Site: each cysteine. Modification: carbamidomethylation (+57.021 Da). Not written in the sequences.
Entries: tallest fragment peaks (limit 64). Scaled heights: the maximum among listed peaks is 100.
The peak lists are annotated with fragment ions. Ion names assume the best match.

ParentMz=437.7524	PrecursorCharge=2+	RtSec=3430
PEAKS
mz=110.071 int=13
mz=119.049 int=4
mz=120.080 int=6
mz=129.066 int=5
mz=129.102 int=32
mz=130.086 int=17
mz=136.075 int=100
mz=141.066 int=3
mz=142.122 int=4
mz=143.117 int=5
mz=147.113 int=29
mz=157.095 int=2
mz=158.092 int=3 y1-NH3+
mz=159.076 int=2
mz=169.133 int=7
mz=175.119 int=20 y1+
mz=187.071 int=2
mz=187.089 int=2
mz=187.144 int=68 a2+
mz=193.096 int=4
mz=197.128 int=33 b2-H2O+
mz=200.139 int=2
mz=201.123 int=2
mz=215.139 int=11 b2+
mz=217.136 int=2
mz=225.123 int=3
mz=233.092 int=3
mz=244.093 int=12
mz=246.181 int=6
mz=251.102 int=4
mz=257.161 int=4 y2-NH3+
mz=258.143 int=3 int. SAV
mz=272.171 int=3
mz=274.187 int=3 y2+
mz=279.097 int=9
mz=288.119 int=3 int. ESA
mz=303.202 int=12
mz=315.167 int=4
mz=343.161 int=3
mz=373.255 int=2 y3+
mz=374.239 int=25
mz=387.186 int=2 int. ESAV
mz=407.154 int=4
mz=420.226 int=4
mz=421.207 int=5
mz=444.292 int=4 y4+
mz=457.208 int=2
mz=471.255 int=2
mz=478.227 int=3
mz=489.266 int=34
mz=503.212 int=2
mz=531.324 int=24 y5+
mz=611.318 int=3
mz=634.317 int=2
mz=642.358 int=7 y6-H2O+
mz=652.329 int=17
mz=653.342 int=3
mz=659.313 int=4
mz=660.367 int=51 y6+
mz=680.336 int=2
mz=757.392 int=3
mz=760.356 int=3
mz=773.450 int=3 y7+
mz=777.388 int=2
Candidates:
* TLESAVVR: 0.99
PTMs: none
Elemental formula: C37H67N11O13
Precursor error: -2.0 ppm
Explained intensity: 37%
Backbone bonds with an ion: 7 of 7
Protein: Protein prune homolog 2 (Prune2, Q52KR3)
Position in protein: 119-126

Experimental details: Source species: Mus musculus. The digest was prepared with trypsin. Acquisition: HCD on Orbitrap Exploris 480.